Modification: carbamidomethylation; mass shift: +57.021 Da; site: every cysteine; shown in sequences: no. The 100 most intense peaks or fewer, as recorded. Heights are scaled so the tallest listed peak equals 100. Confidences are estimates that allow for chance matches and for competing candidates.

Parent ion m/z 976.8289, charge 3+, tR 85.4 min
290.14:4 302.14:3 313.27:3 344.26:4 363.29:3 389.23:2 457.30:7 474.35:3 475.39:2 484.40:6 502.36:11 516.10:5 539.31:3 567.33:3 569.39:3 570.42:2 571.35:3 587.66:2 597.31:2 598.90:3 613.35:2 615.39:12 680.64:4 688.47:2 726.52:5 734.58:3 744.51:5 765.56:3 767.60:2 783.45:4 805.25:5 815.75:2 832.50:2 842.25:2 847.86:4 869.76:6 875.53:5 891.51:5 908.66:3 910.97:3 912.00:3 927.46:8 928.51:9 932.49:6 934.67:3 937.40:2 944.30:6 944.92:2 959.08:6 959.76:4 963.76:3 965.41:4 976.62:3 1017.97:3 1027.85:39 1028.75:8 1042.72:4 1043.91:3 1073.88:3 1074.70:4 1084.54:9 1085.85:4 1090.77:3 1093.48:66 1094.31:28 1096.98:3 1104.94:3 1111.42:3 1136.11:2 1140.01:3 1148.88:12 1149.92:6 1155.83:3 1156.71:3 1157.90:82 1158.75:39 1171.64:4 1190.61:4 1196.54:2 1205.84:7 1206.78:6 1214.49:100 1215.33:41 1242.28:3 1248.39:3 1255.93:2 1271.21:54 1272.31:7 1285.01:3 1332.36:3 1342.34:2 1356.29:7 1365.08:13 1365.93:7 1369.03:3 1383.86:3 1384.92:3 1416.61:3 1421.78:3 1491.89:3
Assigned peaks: 363.29 y3, 927.46 y8, 1027.85 y18 2+, 1093.48 y19 2+, 1157.90 y20 2+, 1214.49 y21 2+, 1365.08 y24 2+, 389.23 b4, 502.36 b5, 615.39 b6, 744.51 b7, 875.53 b8, 1148.88 y20-H2O 2+
Assignment: VTGMLLEMDNSEILNLLDNHSLLDTK - 0.99
Calculated monoisotopic mass: 2927.4620 Da
Error: +1.0 ppm
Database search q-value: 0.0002
Taxon: Trypanosoma brucei
Neutral mass: 2927.465 Da

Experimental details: The analysed material came from Trypanosoma brucei brucei TREU927. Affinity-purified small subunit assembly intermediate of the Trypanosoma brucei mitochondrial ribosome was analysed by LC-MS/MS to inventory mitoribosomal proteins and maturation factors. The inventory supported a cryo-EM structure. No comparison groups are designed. Conditions of this sample: strain: TREU927; material: affinity-purified mitoribosomal small subunit assembly intermediate. Cleavage enzyme: trypsin. Acquisition instrument: LTQ Orbitrap Elite. Low-resolution MS/MS; allow 0.5 m/z on fragment masses.